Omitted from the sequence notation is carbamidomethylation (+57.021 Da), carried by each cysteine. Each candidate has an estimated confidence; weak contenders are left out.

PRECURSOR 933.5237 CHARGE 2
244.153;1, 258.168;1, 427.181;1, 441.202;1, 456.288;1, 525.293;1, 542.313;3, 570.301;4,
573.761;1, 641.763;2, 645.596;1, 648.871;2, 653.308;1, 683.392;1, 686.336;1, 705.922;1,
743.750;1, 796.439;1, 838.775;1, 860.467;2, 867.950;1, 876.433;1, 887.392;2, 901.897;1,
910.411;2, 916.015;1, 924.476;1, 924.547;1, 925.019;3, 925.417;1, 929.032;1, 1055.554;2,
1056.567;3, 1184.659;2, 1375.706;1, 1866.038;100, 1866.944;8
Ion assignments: 1055.554 [y9+]; 648.871 [y11++ +IK]; 570.301 [b5+]; 683.392 [b6+ +I]; 796.439 [b14++]; 860.467 [b15++ +Q]; 542.313 [a5+]; 1866.038 [p+]
Best candidate: EVIDLIKPDQVEVIQK (very likely, 90%)
Modified residues: none
Error: -9.7 ppm
Bond coverage: 5 of 15
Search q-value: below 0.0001
Protein match: Kinectin 1 (KTN1, A0AAA9SFW6)
Position in protein: 250-265
Species: Bos taurus
Measured neutral mass: 1865.033 Da
Order not fixed by the main ion series: E1-L5, P8-I14

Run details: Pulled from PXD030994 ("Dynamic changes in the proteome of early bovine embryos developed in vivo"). Organism(s): Bos taurus. Conditions of this sample: strain: Holstein (donor dams); material: pooled embryos; setting: developed in vivo; time: blastocyst. Cleavage enzyme: trypsin. Analysis was carried out on timsTOF Pro.